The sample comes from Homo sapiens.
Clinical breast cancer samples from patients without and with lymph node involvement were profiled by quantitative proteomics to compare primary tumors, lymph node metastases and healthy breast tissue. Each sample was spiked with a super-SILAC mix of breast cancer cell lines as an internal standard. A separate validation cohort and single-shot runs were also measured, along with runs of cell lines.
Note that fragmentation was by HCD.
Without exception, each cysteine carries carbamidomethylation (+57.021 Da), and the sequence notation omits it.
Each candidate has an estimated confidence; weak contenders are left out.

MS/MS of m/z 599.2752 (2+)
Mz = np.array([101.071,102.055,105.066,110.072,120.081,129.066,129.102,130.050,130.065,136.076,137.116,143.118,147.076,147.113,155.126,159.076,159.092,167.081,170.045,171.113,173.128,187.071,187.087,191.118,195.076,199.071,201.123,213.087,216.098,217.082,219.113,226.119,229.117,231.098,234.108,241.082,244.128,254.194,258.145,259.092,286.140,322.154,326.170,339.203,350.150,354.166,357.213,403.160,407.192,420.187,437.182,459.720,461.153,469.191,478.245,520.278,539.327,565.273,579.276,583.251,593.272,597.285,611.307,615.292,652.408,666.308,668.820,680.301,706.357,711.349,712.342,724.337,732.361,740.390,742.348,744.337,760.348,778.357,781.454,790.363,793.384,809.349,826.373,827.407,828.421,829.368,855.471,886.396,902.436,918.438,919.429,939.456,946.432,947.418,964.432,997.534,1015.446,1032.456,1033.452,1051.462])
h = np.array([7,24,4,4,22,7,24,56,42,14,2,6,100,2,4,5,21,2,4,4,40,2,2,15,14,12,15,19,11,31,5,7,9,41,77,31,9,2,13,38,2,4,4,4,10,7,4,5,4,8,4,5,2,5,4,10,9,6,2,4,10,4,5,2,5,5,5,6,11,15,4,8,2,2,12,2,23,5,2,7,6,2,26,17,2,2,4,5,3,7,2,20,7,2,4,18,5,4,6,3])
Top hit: EELDKYWSQ (prob. 99%)
Modified residues: none; Chemical formula: C54H76N12O19; Calculated mass: 1196.5350 Da; Precursor error: +0.7 ppm; Explained intensity: 61%; Cleavages seen: 7 of 8; Protein: Keratin, type I cytoskeletal 18 (KRT18, P05783); Residues: 265-273; Species: Homo sapiens
Assigned peaks:
147.08	y1
234.11	y2
130.05	y1-NH3
231.10	a2
259.09	b2
217.08	y2-NH3
241.08	b2-H2O
826.37	y6
102.06	a1
760.35	b6-H2O
159.09	W immonium
939.46	y7
201.12	int. LD-CO
711.35	y5
136.08	Y immonium
216.10	y2-H2O
593.27	int. DKYW
520.28	int. LDKY
350.15	int. YW
244.13	int. DK
229.12	int. LD
420.19	y3
946.43	b7-H2O
129.07	y1-H2O
101.07	Q immonium
354.17	b3-H2O
1033.45	b8-H2O
565.27	int. KYWS
778.36	b6
469.19	b4-H2O
403.16	y3-NH3
437.18	int. YWS
357.21	int. LDK
407.19	int. DKY
583.25	y4
964.43	b7
478.25	int. KYW
597.29	b5-H2O
322.15	int. YW-CO
1051.46	b8
947.42	b7-NH3
615.29	b5
809.35	y6-NH3